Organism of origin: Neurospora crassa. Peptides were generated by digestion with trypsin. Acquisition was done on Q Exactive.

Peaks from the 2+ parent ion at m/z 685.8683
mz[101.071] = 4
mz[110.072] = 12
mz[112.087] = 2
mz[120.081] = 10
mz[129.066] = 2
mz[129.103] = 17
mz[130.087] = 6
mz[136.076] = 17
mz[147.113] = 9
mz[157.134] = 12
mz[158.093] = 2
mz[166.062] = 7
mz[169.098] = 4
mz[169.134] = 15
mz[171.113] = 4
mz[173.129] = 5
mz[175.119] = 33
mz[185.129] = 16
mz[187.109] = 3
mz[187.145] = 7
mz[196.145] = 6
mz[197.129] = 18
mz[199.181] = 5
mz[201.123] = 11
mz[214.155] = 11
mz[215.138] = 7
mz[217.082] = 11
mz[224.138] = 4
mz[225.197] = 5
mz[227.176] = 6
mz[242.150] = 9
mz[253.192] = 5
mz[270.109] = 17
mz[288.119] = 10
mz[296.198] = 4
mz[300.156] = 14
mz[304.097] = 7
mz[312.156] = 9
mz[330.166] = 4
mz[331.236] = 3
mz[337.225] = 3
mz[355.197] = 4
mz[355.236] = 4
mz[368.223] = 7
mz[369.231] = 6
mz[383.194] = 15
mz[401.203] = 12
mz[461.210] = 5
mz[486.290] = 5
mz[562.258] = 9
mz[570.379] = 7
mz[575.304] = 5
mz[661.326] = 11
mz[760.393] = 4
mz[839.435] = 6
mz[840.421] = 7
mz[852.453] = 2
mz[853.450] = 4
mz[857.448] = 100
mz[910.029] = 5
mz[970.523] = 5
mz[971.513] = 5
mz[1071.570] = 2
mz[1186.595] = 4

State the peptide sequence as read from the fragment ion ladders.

The precursor m/z of 685.8683 at charge 2+ translates to a neutral mass of 1369.722 Da.

y series, read from the C-terminus, starting from water plus a proton (19.018):
y1 175.119: +156.101 = R
y? 461.210: +286.091 = unidentified residues
y? 562.258: +101.048 = T
y? 661.326: +99.068 = V
y? 760.393: +99.067 = V
y? 857.448: +97.055 = P
y? 970.523: +113.075 = L/I
y? 1071.570: +101.047 = T
y? 1186.595: +115.025 = D
From the end of the y ladder to the whole peptide (MH+): 184.13 = maybe A + L/I; order not shown

b fragments, read from the N-terminus, starting with one proton (1.007):
b2 185.129: +184.122 = maybe A + L/I; order not shown
b3 300.156: +115.027 = D
b4 401.203: +101.047 = T

These singly charged ions give only part of the sequence: (184.122 Da)DTLPVVT(286.091 Da)R. I and L are not distinguished.

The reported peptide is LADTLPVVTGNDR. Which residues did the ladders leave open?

184.122 = LA (calculated 184.121)
286.091 = GND (calculated 286.091)
Total: 1369.720 Da calculated, 1369.722 Da from the precursor.

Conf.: 0.99
Fragment ions: 112.087 = Imm-R-17; 157.134 = a2; 158.093 = y1-17; 169.134 = int PV-28; 173.129 = int VT-28; 175.119 = y1; 185.129 = b2; 187.145 = int TL-28; 197.129 = int PV; 201.123 = int VT; 215.138 = int TL; 217.082 = int DT; 270.109 = int ADT-18; 288.119 = int ADT; 296.198 = int PVV; 300.156 = b3; 312.156 = int DTL-18; 330.166 = int DTL; 383.194 = b4-18; 401.203 = b4; 461.210 = y4; 562.258 = y5; 661.326 = y6; 760.393 = y7; 839.435 = y8-18; 840.421 = y8-17; 857.448 = y8; 970.523 = y9; 1071.570 = y10; 1186.595 = y11